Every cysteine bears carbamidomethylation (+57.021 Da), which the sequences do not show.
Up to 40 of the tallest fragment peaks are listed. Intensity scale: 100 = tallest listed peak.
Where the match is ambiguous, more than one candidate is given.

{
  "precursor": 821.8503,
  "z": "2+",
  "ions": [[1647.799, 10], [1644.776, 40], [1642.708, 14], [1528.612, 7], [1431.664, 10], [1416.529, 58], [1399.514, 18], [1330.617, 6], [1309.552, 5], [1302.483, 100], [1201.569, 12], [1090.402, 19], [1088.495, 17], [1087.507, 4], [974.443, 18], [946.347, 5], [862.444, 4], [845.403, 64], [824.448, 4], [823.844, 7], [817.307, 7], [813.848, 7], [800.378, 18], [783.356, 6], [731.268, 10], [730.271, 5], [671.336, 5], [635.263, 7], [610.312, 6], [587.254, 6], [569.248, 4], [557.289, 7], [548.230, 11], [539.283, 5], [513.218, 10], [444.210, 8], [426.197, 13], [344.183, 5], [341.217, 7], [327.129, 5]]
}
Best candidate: LINPDGSESGCGGWGH, secure, 99%
PTMs: only the fixed ones
Calculated mass: 1641.6842 Da
Precursor error: +1.1 ppm
Explained intensity: 42%
Protein: N-acetyl-D-glucosamine kinase (NAGK, Q9UJ70)
Species: Homo sapiens
Peptide ends: one end was not made by the enzyme
Ions assigned:
y13: 1302.48
y14: 1416.53
y11: 1090.40
y14-NH3: 1399.51
y5: 513.22
y8: 817.31
b3: 341.22
b6: 610.31
y9: 946.35
int(NPD): 327.13
y7: 730.27

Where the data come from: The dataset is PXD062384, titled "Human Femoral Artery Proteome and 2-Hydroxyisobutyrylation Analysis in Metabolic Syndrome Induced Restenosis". Species sampled: Homo sapiens. Proteolytic enzyme: trypsin. The mass spectrometer was timsTOF Pro. Multiply charged fragments may be listed at their singly charged m/z, since the data were charge-deconvoluted.